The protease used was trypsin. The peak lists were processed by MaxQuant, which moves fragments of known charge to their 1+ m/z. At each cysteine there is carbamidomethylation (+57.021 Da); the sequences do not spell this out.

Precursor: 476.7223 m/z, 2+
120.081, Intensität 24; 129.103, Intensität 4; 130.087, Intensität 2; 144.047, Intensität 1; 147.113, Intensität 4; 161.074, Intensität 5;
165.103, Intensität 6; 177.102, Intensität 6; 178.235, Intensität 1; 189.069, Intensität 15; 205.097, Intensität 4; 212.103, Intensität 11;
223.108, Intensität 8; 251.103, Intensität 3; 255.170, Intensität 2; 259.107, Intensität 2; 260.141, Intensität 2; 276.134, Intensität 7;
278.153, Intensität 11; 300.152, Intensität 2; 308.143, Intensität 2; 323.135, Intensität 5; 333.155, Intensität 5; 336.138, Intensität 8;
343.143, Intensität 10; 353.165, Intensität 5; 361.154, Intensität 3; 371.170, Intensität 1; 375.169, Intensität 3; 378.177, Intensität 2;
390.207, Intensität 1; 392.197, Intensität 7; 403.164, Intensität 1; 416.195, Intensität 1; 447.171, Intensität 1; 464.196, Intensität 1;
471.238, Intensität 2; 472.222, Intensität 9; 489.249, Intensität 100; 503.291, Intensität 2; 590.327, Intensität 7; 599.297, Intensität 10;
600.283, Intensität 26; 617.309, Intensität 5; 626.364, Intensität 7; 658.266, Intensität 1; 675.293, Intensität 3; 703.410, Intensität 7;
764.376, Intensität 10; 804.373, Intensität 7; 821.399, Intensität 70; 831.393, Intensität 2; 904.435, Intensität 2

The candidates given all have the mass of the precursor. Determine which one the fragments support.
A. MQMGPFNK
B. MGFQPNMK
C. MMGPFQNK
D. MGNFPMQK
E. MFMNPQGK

(B)

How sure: very high
Peak labels: 120.081 (imm F), 129.103 (y1-H2O), 130.087 (y1-NH3), 147.113 (y1), 161.074 (a2), 177.102 (internal GF-CO), 189.069 (b2), 205.097 (internal GF), 212.103 (internal PN), 260.141 (y2-H2O), 276.134 (internal FQ), 278.153 (y2), 308.143 (a3), 333.155 (internal GFQ), 336.138 (b3), 343.143 (internal PNM), 375.169 (y3-NH3), 392.197 (y3), 447.171 (b4-NH3), 464.196 (b4), 471.238 (y4-H2O), 472.222 (y4-NH3), 489.249 (y4), 600.283 (y5-NH3), 617.309 (y5), 658.266 (b6-NH3), 675.293 (b6), 764.376 (y6), 804.373 (y7-NH3), 821.399 (y7)